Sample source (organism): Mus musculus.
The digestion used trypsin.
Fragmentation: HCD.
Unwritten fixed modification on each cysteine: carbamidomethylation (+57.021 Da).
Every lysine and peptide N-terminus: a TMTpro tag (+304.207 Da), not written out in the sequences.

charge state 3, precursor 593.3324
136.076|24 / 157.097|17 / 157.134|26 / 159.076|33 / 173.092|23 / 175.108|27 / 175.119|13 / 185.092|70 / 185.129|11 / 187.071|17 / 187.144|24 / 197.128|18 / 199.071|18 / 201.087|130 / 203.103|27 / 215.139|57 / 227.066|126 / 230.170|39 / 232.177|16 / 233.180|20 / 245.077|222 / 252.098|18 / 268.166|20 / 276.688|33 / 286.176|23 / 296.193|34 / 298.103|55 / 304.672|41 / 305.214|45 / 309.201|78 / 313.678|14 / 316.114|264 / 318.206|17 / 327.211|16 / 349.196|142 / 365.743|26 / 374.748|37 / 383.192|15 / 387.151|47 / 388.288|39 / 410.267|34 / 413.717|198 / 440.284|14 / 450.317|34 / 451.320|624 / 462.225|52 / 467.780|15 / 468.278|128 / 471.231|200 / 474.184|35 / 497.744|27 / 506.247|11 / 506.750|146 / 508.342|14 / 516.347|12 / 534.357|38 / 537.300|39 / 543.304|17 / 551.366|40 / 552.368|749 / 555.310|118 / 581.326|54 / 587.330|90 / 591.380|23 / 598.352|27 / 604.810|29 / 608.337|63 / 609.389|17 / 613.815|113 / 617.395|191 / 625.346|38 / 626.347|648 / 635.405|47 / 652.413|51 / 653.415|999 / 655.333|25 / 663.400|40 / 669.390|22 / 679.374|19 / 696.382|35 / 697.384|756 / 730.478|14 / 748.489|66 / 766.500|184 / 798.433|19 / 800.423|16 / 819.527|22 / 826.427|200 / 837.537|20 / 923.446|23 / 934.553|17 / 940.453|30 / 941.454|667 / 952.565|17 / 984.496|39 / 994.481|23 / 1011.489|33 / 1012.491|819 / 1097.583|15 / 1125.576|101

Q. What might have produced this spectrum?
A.
* YSAAEDALTTK, 99%

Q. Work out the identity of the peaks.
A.
| m/z | ion |
|---|---|
| 136.076 | imm Y |
| 157.134 | internal AL-CO |
| 159.076 | internal SA |
| 173.092 | internal AE-CO |
| 175.108 | internal TT-CO |
| 185.092 | internal TT-H2O |
| 185.129 | internal AL |
| 187.071 | internal DA |
| 187.144 | internal LT-CO |
| 197.128 | internal LT-H2O |
| 201.087 | internal AE |
| 203.103 | internal TT |
| 215.139 | internal LT |
| 227.066 | internal ED-H2O |
| 245.077 | internal ED |
| 268.166 | internal ALT-H2O |
| 276.688 | y2++ |
| 286.176 | internal ALT |
| 298.103 | internal AED-H2O |
| 305.214 | whole tag |
| 316.114 | internal AED |
| 318.206 | y3-H2O++ |
| 327.211 | y3++ |
| 374.748 | y4-H2O++ |
| 387.151 | internal AAED |
| 410.267 | y5-H2O++ |
| 440.284 | a1 |
| 451.320 | y1 |
| 467.780 | y6-H2O++ |
| 468.278 | b1 |
| 534.357 | y2-H2O |
| 537.300 | b2-H2O |
| 552.368 | y2 |
| 555.310 | b2 |
| 587.330 | p-H2O+++ |
| 598.352 | a3 |
| 608.337 | b3-H2O |
| 626.347 | b3 |
| 635.405 | y3-H2O |
| 653.415 | y3 |
| 669.390 | a4 |
| 679.374 | b4-H2O |
| 697.384 | b4 |
| 748.489 | y4-H2O |
| 766.500 | y4 |
| 798.433 | a5 |
| 819.527 | y5-H2O |
| 826.427 | b5 |
| 837.537 | y5 |
| 923.446 | b6-H2O |
| 934.553 | y6-H2O |
| 941.454 | b6 |
| 952.565 | y6 |
| 984.496 | a7 |
| 994.481 | b7-H2O |
| 1012.491 | b7 |
| 1097.583 | a8 |
| 1125.576 | b8 |

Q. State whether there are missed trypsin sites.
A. Zero.

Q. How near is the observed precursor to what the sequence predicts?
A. Theoretical m/z 593.3324; mass error -0.1 ppm.

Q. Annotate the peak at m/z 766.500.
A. The ion at m/z 766.500 is y4, corresponding to the last 4 residues (LTTK), charge 1+.

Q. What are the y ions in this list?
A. y1, y2, y3, y4, y5 and y6.